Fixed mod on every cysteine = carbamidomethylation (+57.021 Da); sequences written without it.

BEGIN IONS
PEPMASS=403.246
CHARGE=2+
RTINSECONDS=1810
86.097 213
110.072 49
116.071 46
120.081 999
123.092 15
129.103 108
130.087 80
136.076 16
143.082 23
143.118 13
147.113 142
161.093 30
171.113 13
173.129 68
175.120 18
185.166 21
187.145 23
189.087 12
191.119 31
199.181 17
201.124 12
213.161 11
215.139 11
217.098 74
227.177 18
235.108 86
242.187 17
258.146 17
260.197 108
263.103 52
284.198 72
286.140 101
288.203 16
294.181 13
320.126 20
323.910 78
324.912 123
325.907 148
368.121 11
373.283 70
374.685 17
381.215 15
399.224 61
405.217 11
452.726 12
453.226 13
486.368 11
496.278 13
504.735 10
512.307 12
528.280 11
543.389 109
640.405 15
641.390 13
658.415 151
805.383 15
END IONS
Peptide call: FDGILLK, about even; alternatively FDGLIIK, about even
I/L variants: identical fragment masses.
Ion assignments (first sequence): 147.113 is y1 | 260.197 is y2 | 373.283 is y3 | 486.368 is y4 | 543.389 is y5 | 658.415 is y6 | 263.103 is b2 | 320.126 is b3 | 129.103 is y1-H2O | 130.087 is y1-NH3 | 242.187 is y2-H2O | 640.405 is y6-H2O | 641.390 is y6-NH3 | 528.280 is b5-H2O | 235.108 is a2 | 143.118 is int GI-CO | 171.113 is int GI | 199.181 is int IL-CO | 227.177 is int IL | 284.198 is int GIL | 286.140 is int DGI | 399.224 is int DGIL | 86.097 is immonium L/I | 120.081 is immonium F

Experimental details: Experimental condition: organism: Plasmodium falciparum; strain: NF54; extract: streptavidin pull-down of biotinylated proteins; method: nanoLC-MS/MS Orbitrap Exploris 480 DDA positive mode. Protease: trypsin. Ion dissociation was performed by HCD.